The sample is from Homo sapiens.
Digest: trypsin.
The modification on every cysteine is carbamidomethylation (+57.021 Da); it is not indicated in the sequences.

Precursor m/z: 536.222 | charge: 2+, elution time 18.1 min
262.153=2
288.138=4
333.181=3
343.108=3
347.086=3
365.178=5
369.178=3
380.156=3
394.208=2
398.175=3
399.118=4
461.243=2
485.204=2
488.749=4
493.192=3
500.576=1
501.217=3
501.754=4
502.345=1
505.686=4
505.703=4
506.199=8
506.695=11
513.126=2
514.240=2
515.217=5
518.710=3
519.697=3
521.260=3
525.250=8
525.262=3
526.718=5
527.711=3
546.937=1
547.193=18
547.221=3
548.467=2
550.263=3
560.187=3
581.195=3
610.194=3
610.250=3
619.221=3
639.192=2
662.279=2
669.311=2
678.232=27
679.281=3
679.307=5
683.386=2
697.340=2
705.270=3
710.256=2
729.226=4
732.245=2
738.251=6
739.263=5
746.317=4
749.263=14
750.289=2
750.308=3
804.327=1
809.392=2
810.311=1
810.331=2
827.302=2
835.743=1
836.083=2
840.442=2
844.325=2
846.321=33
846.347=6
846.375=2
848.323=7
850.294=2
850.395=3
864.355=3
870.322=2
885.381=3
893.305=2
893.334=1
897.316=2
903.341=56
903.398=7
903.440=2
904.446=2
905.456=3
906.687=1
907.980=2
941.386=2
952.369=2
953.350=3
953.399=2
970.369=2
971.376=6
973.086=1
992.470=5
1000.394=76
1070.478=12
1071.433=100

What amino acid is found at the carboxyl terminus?
Arginine, symbol R.

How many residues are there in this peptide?
A total of 9 residues.

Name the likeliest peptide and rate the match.
APGPAMY(+79.97)ER
Estimated confidence: firm

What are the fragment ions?
1071.433 precursor+, 1000.394 y8+, 903.341 y7+, 846.321 y6+, 678.232 y4+, 547.193 y3+, 749.263 y5+, 525.250 b6+, 527.711 precursor-NH3++, 732.245 y5-NH3+, 897.316 b8+, 394.208 b5+